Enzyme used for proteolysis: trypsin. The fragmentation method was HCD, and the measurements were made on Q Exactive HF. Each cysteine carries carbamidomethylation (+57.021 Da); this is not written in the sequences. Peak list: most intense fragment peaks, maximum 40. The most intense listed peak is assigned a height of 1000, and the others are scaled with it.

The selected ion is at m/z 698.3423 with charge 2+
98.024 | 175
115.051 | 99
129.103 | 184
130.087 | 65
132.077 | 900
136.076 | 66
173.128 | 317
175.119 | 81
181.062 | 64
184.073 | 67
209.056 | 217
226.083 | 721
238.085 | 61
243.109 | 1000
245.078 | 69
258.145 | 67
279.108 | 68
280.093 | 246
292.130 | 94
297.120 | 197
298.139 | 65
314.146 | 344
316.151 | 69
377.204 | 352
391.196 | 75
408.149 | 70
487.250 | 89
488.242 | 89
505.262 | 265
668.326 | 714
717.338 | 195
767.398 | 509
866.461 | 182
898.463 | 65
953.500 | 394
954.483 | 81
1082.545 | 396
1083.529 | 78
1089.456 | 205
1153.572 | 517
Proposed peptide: NQAESVVYQTEK 0.99
Modifications: none
Chemical formula: C59H94N16O23
Error: +1.6 ppm
Share of listed intensity explained: 68%
Bond coverage: 8 of 11
Order not fixed by the main ion series: N1-Q2, T10-K12
Peak identities:
ion	m/z
b(2)	243.109
b(2)-NH3	226.083
y(5)	668.326
y(10)	1153.572
y(6)	767.398
y(9)	1082.545
y(8)	953.500
y(3)	377.204
b(3)	314.146
y(4)	505.262
b(3)-NH3	297.120
y(1)-H2O	129.103
y(7)	866.461
int. YQ	292.130
y(4)-NH3	488.242
y(4)-H2O	487.250
int. VYQ	391.196
int. ESV	316.151
y(2)-H2O	258.145
Y immonium	136.076
y(1)-NH3	130.087
int. ESV-H2O	298.139